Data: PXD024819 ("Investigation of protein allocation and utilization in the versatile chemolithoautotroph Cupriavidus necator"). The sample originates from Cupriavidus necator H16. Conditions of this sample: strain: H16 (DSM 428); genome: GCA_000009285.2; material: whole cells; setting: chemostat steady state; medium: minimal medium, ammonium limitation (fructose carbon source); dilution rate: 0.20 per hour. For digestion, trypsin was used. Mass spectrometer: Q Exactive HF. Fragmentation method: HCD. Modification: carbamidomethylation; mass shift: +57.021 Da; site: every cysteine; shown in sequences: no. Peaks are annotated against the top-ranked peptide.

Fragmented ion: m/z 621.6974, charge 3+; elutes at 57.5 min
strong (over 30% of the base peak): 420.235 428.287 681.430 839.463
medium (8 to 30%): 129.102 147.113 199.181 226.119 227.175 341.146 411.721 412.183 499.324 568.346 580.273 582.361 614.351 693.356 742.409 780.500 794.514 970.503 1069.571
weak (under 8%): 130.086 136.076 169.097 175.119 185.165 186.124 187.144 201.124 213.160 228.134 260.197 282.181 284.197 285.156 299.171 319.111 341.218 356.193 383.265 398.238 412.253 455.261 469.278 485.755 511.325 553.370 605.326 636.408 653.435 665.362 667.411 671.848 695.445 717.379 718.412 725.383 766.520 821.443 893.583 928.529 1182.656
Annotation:
y1: 147.11
y2: 260.20
y4: 428.29
y5: 499.32
y6: 614.35
y7: 742.41
y8: 839.46
y8²⁺: 420.24
y9: 970.50
y9²⁺: 485.76
y10: 1069.57
y11: 1182.66
b2: 227.18
b3: 284.20
b4: 383.27
b5: 511.33
b6: 582.36
b7: 681.43
b8: 794.51
b9: 893.58
y1-H2O: 129.10
y1-NH3: 130.09
y7-NH3: 725.38
y8-NH3²⁺: 411.72
a2: 199.18
a7: 653.44
a8: 766.52
internal AP: 169.10
internal VI-CO: 185.17
internal VI: 213.16
internal PQ: 226.12
internal VQ: 228.13
internal PAI: 282.18
internal GVQ: 285.16
internal VQA: 299.17
internal PQD: 341.15
internal GVQA: 356.19
internal LGVQ: 398.24
internal PQDA: 412.18
internal QAVI: 412.25
internal PQDAPA: 580.27
Rank 1: LLGVQAVIVMPQDAPAIK
Assignment confidence: 99%
Matched intensity: 80%
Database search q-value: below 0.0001
Taxon: Cupriavidus necator
Precursor neutral mass: 1862.070 Da
Residues the ladder does not order: P15-A16